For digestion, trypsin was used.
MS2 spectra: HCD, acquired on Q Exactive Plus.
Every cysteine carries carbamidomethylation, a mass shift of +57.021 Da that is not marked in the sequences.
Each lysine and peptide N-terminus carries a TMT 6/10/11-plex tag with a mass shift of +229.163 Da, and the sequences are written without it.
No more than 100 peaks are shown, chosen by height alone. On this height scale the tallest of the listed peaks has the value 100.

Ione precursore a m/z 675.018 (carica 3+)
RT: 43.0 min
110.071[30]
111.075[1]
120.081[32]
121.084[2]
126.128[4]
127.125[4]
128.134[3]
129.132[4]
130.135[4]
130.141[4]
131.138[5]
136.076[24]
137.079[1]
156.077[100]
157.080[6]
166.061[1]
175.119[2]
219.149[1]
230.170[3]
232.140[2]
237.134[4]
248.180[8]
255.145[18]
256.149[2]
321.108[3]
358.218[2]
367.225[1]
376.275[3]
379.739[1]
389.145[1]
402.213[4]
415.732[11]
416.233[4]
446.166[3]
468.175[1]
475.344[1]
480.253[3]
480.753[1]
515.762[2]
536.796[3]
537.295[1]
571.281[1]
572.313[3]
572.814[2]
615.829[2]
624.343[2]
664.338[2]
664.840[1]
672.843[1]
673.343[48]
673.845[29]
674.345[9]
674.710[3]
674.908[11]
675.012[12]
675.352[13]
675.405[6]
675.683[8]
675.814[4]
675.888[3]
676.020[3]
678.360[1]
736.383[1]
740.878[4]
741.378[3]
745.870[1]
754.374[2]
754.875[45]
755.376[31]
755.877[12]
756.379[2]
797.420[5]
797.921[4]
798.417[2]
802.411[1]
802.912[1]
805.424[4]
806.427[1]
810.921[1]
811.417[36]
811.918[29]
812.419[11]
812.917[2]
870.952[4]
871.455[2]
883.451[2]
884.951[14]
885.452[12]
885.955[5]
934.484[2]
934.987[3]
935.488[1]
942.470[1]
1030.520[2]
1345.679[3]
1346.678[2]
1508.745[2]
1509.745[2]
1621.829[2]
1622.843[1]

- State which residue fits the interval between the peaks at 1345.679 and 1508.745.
  They sit 163.066 apart, and that matches tyrosine (Y) (residue mass 163.063).

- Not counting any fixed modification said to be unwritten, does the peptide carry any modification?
  None to report.

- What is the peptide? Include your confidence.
  1. TIRDDELASDYLFVH [high, 99%]

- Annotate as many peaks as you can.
  110.071: Imm-H, 111.075: Imm-H isotope, 120.081: Imm-F, 121.084: Imm-F isotope, 126.128: reporter, 127.125: reporter, 128.134: reporter, 129.132: reporter, 130.135: reporter, 130.141: reporter, 131.138: reporter, 136.076: Imm-Y, 137.079: Imm-Y isotope, 156.077: y1, 157.080: y1 isotope, 230.170: cleaved tag, 237.134: y2-H2O, 255.145: y2, 256.149: y2 isotope, 358.218: b4 2+, 402.213: y3, 415.732: b5 2+, 416.233: b5 2+ isotope, 480.253: b6 2+, 480.753: b6 2+ isotope, 536.796: b7 2+, 537.295: b7 2+ isotope, 572.313: b8 2+, 572.814: b8 2+ isotope, 615.829: b9 2+, 664.338: b10-H2O 2+, 664.840: b10-H2O 2+ isotope, 673.343: b10 2+, 673.845: b10 2+ isotope, 674.345: b10 2+ 2nd isotope, 675.012: parent 3+, 675.352: parent 3+ isotope, 675.683: parent 3+ 2nd isotope, 676.020: parent 3+ 3rd isotope, 678.360: y5, 745.870: b11-H2O 2+, 754.875: b11 2+, 755.376: b11 2+ isotope, 755.877: b11 2+ 2nd isotope, 756.379: b11 2+ 3rd isotope, 802.411: b12-H2O 2+, 802.912: b12-H2O 2+ isotope, 811.417: b12 2+, 811.918: b12 2+ isotope, 812.419: b12 2+ 2nd isotope, 812.917: b12 2+ 3rd isotope, 884.951: b13 2+, 885.452: b13 2+ isotope, 885.955: b13 2+ 2nd isotope, 934.484: b14 2+, 934.987: b14 2+ isotope, 935.488: b14 2+ 2nd isotope, 942.470: b6-NH3, 1345.679: b10, 1346.678: b10 isotope, 1508.745: b11, 1509.745: b11 isotope, 1621.829: b12, 1622.843: b12 isotope

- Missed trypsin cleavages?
  Missed after R3; count 1.

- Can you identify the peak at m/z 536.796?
  Ion b7 2+ is the peak at m/z 536.796: the first 7 residues (TIRDDEL), charge 2+.

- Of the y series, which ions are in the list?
  y1, y2, y3 and y5.